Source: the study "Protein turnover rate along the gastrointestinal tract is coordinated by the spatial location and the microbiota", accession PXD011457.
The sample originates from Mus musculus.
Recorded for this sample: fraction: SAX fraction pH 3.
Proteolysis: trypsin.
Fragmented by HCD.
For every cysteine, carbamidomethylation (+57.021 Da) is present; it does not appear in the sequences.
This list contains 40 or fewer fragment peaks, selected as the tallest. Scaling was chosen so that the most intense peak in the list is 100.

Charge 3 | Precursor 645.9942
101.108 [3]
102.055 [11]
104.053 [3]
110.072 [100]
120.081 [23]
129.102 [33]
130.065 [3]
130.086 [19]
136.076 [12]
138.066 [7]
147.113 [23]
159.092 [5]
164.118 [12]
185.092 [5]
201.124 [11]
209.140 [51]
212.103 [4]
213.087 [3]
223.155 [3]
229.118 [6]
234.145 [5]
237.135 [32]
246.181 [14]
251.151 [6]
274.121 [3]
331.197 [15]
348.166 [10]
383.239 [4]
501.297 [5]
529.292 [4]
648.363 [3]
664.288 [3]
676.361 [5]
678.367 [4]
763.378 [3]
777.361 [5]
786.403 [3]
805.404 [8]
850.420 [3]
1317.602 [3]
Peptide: HVETNSCDVQ[+0.9840]RLLHVK (outside chance); else HVETN[+0.9840]SCDVQRLLHVK (outside chance)
The fragments leave the site open.
Observed mass: 1934.961 Da
Matched peaks (first sequence): immonium H 110.072; a2 209.140; y1-H2O 129.102; b2 237.135; y1 147.113; y1-NH3 130.086; y2 246.181; int(VE-CO) 201.124; immonium E 102.055; b3-H2O 348.166; int(VE) 229.118; int(LH) 251.151; y3 383.239; b11^2 664.288; y14^2 850.420; int(LH-CO) 223.155; immonium K 101.108